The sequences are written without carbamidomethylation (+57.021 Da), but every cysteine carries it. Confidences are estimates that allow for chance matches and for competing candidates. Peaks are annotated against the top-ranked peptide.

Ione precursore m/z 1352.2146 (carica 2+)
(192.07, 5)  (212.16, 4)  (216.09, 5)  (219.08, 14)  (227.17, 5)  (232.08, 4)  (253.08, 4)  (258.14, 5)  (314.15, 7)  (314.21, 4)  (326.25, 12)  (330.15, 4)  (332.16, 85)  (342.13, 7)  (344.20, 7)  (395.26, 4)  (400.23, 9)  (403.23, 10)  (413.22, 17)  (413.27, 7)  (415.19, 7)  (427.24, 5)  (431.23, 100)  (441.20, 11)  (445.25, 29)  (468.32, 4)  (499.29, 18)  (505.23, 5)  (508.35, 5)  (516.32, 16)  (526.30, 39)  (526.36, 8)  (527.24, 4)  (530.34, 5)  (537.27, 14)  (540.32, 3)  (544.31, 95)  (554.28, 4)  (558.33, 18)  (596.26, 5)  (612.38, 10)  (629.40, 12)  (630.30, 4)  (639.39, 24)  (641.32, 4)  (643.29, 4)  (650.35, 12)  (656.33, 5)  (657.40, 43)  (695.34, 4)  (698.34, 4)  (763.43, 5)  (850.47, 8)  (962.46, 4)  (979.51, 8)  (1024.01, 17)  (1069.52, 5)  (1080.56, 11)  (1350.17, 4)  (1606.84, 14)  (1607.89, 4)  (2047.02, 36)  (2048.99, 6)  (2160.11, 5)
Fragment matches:
| m/z | ion |
|---|---|
| 537.27 | y4 |
| 650.35 | y5 |
| 763.43 | y6 |
| 850.47 | y7 |
| 979.51 | y8 |
| 1606.84 | y14 |
| 2047.02 | y18 |
| 1024.01 | y18^2+ |
| 2160.11 | y19 |
| 1080.56 | y19^2+ |
| 219.08 | b2 |
| 332.16 | b3 |
| 431.23 | b4 |
| 544.31 | b5 |
| 657.40 | b6 |
| 258.14 | y2-H2O |
| 314.15 | b3-H2O |
| 413.22 | b4-H2O |
| 526.30 | b5-H2O |
| 639.39 | b6-H2O |
| 403.23 | a4 |
| 516.32 | a5 |
| 629.40 | a6 |
| 227.17 | int. LL |
| 314.21 | int. SII |
| 326.25 | int. LVL |
| 342.13 | int. PDE |
| 344.20 | int. MLV |
| 441.20 | int. PDEV |
Putative peptide: SMLVLLPDEVSGLEQLESIINFEK
Match probability: 0.90
Modifications: none
Explained intensity: 74%
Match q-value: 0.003
Protein: Ovalbumin (SERPINB14, P01012)
Position in protein: 241-264
Peptide ends: one end was not made by the enzyme

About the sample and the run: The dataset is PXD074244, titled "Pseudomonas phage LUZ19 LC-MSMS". The origin of the sample is Pseudomonas phage LUZ19. The proteins were cleaved with trypsin. Instrument | impact II.